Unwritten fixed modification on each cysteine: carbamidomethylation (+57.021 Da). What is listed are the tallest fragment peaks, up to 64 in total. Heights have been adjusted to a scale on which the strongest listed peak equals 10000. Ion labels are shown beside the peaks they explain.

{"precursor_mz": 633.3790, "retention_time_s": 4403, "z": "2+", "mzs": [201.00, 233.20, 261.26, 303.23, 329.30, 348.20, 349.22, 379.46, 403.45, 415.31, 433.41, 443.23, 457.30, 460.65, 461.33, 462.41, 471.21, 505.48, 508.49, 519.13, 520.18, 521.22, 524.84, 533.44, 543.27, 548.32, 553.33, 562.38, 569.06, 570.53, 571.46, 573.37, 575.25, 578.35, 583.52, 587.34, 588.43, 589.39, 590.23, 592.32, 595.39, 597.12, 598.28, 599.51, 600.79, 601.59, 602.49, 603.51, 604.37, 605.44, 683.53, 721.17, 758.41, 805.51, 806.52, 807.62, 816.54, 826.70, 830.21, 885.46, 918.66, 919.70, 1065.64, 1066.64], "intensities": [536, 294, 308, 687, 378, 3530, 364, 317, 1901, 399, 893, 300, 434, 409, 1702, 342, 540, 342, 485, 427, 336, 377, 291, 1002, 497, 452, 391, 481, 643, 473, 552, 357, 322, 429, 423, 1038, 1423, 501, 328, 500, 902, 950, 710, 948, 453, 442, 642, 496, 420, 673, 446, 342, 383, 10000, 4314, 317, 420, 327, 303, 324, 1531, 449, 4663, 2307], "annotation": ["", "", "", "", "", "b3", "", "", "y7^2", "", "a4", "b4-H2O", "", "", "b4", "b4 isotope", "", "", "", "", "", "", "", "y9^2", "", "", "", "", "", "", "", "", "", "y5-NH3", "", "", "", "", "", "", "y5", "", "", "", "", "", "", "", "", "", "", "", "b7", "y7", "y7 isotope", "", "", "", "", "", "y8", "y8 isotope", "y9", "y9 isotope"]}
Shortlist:
* SIFLPLSTFLK, 50%
* SLFLPLSTFLK, 50%
I/L variants: identical fragment masses.

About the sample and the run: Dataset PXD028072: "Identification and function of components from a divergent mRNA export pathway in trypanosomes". Organism of origin: Trypanosoma cruzi Dm28c. Affinity-purified proteins were run into 4–12% NuPAGE gel, silver-stained, excised and digested in-gel with trypsin; peptides were analysed by nano LC-MS/MS on C18 with an Orbitrap (data-dependent CID). Sample details: strain: Dm28c; genotype: wild type. Proteins were proteolysed with trypsin. Note that the instrument was LTQ Orbitrap XL ETD. MS2 resolution: low (0.5 m/z tolerance).